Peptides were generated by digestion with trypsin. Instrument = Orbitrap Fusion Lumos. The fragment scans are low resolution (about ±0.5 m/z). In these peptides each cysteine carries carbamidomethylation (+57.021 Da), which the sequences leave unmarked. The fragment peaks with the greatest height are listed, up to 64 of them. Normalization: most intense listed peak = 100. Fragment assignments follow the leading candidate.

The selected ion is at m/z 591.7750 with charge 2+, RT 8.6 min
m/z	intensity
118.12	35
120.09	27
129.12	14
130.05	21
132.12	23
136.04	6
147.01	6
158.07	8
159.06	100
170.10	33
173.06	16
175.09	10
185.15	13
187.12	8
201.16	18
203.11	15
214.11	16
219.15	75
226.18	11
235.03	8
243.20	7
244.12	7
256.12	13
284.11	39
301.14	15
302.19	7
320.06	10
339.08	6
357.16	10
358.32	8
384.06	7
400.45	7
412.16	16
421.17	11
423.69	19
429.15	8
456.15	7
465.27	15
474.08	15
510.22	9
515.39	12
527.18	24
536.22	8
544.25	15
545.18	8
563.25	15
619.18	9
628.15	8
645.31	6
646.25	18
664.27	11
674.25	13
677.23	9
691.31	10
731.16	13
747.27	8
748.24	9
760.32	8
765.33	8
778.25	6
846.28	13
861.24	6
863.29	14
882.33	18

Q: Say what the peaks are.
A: 219.15: y2; 284.11: b2-NH3; 118.12: y1; 120.09: imm F; 527.18: b4-NH3; 882.33: y8; 201.16: y2-H2O; 412.16: b3-NH3; 301.14: b2; 544.25: b4; 863.29: b7; 320.06: y3; 691.31: b5; 429.15: b3

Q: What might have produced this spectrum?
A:
- WNKDFGDTTV, 99%